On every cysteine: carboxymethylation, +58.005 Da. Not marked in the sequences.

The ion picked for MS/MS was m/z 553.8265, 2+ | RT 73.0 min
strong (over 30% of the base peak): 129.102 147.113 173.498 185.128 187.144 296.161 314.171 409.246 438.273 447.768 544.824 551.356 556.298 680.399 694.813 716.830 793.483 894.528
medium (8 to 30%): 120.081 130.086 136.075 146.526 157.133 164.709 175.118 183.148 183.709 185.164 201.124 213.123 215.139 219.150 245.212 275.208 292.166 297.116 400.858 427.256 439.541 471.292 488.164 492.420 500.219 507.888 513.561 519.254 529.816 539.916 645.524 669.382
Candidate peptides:
- LEAELLYKK (prob. 65%)
- LEALELYKK (prob. 30%)
Peak labels, taking the likeliest candidate:
- 147.113: y1 +K
- 275.208: y2 +K
- 438.273: y3 +Y
- 551.356: y4 +L
- 793.483: y6 +EL
- 314.171: b3 +LEA
- 556.298: b5 +EL
- 669.382: b6 +L
- 129.102: y1-H2O
- 130.086: y1-NH3
- 296.161: b3-H2O
- 215.139: a2
- 544.824: precursor-H2O(2+)
- 427.256: internal AELL
- 136.075: Y immonium

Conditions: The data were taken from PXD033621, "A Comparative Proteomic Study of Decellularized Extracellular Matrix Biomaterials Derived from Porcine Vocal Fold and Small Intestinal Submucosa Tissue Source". The sample is from Sus scrofa. The digesting enzyme was trypsin. The instrument was Orbitrap Fusion.